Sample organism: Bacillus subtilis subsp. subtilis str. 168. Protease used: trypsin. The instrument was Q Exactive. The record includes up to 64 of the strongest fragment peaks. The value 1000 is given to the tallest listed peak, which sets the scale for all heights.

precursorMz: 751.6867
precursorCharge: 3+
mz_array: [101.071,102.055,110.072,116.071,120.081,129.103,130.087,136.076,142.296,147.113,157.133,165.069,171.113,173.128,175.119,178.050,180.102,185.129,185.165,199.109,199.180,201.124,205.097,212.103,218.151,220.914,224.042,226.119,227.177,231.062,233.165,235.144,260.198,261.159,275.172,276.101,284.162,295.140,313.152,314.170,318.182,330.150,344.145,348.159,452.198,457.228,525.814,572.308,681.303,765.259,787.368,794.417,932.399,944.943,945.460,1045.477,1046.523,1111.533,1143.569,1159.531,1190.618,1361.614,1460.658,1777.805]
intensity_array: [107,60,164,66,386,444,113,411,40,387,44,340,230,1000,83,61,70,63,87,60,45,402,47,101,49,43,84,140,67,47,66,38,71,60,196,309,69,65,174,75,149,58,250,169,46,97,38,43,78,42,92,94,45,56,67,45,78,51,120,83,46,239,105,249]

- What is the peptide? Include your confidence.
  SLM[+15.9949]QGFIVSDYSDRFSEGAK (prob. 0.99)

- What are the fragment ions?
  {"y1": 147.113, "y2": 218.151, "y3": 275.172, "y7": 794.417, "y10": 1159.531, "y12": 1361.614, "y12^2": 681.303, "y13": 1460.658, "y14^2": 787.368, "b2": 201.124, "b3": 348.159, "y1-18": 129.103, "y1-17": 130.087, "y17-17^2": 944.943, "b3-64": 284.162, "b3-18": 330.150, "b19-17^2": 1045.477, "a2": 173.128, "int. GF": 205.097, "int. FI-28": 233.165, "int. FI": 261.159, "int. M[+15.9949]Q": 276.101, "int. GFI": 318.182, "immonium Q": 101.071, "immonium E": 102.055, "immonium F": 120.081, "immonium Y": 136.076}

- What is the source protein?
  Putative NADP-dependent oxidoreductase YfmJ (yfmJ, O34812), residues 272 to 291.

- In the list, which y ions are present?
  y1, y2, y3, y7, y10, y12, y13 and y14.

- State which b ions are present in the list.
  b2 and b3.

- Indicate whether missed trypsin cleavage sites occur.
  1 missed, following R14.